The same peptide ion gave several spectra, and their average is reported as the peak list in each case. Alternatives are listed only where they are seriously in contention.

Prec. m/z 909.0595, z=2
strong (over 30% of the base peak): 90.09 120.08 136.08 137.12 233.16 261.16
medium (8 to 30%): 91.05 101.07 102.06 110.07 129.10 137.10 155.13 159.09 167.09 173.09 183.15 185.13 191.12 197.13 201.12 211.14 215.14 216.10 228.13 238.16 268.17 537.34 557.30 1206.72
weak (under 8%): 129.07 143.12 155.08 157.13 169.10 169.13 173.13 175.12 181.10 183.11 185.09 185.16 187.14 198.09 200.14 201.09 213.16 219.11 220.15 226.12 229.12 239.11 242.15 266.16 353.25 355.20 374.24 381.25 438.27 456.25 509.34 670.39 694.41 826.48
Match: LFLTK(+8)PLGIGVLTTAEK(+8)
Reliability: almost certain, 99%
Molecular formula: C73[13C]12H145N15[15N]4O23
Matched intensity: 43%
Bond coverage: 9 of 16
Protein match: Selenide, water dikinase (selD, P16456)
Protein positions: 174-190
Protein's organism: Escherichia coli
Peak identities: E immonium at 102.06 | F immonium at 120.08 | y1-18 at 137.12 | y1 at 155.13 | int. GIG at 228.13 | a2 at 233.16 | b2 at 261.16 | y2-18 at 266.16 | int. PLG at 268.17 | y3 at 355.20 | b3 at 374.24 | int. PLGI at 381.25 | int. PLGIG at 438.27 | y4 at 456.25 | int. PLGIGV at 537.34 | y5 at 557.30 | y6 at 670.39 | y8 at 826.48 | y12 at 1206.72

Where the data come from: Source species: Escherichia coli. The data were collected using HCD fragmentation.